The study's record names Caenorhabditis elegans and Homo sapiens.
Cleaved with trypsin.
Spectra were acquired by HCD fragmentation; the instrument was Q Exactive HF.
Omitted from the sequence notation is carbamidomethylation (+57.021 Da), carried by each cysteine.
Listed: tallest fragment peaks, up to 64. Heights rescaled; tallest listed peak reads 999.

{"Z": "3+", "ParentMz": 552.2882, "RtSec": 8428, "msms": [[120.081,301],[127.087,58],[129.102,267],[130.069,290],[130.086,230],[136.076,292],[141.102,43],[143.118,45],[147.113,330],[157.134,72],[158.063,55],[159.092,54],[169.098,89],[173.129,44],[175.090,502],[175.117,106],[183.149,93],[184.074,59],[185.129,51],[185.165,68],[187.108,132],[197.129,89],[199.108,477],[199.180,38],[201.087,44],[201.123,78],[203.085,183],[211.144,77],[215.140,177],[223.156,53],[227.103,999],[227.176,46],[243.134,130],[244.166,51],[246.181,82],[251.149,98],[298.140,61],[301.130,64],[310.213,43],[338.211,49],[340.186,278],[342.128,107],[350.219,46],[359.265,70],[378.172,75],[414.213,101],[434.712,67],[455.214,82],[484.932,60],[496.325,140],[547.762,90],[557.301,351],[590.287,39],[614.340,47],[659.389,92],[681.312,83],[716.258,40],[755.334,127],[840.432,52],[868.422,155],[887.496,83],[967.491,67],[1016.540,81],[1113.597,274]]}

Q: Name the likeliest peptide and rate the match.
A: MAPELPEDLYHLVK
Probability: 0.99

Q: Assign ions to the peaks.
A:
129.102,y(1)-18
130.086,y(1)-17
136.076,Y immonium
147.113,y(1)
175.090,a(2)
203.085,b(2)
246.181,y(2)
298.140,int. APE
340.186,int. PEL
342.128,int. PED
350.219,int. HLV
359.265,y(3)
414.213,int. LYH
455.214,int. LPED
484.932,y(12)^3+
496.325,y(4)
557.301,y(9)^2+
659.389,y(5)
681.312,int. PELPED
755.334,int. PEDLYH
887.496,y(7)
1016.540,y(8)
1113.597,y(9)